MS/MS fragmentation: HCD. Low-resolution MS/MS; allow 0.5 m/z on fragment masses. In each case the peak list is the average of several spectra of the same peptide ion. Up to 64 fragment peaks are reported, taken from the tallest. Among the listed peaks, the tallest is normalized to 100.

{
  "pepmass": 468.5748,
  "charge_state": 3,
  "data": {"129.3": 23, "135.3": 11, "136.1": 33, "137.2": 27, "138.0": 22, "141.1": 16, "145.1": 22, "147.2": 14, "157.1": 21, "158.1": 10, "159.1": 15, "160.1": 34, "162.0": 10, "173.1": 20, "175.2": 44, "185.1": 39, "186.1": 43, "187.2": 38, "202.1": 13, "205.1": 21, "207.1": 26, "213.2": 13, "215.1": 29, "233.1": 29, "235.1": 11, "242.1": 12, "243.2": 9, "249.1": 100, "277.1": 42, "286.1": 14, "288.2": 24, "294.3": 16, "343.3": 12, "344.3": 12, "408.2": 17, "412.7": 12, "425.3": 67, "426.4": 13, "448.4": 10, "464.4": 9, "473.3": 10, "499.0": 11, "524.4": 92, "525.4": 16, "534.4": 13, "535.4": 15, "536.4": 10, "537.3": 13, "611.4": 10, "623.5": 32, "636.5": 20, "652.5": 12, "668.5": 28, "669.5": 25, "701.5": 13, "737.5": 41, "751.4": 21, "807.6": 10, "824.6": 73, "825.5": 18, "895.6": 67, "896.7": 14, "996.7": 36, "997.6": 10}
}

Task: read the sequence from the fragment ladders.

The uncharged mass of the precursor at m/z 468.5748 (3+) is 1402.703 Da.

y series, read from the C-terminus, starting from water plus a proton (19.018):
y1 175.2: +156.2 = R
y2 288.2: +113.0 = L/I
y3 425.3: +137.1 = H
y4 524.4: +99.1 = V
y5 623.5: +99.1 = V
y6 737.5: +114.0 = N
y7 824.6: +87.1 = S
y8 895.6: +71.0 = A
y9 996.7: +101.1 = T
Remaining mass between the last y ion and MH+: 407.0 = an unassigned stretch

b-ion series, N-terminus onward, starting at 1.007 (a proton):
b2 277.1: +276.1 = a gap (could be E + F, or E + M(+15.99), or L/I + Y, in either order)
b3 408.2: +131.1 = M

From these steps alone: [276.1]MTASNVVHLR. L stands for leucine or isoleucine, which have the same mass.

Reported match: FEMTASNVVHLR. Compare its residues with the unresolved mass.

FE weighs 276.111, for the gap of 276.1.
Calculated mass 1402.703 Da; observed 1402.703 Da.

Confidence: 99%
Peak labels: 175.2 -> y_1; 288.2 -> y_2; 425.3 -> y_3; 213.2 -> y_3^2; 524.4 -> y_4; 623.5 -> y_5; 737.5 -> y_6; 824.6 -> y_7; 895.6 -> y_8; 448.4 -> y_8^2; 996.7 -> y_9; 499.0 -> y_9^2; 277.1 -> b_2; 408.2 -> b_3; 157.1 -> y_1-H2O; 249.1 -> a_2; 426.4 -> y_3 13C; 525.4 -> y_4 13C; 825.5 -> y_7 13C; 896.7 -> y_8 13C; 997.6 -> y_9 13C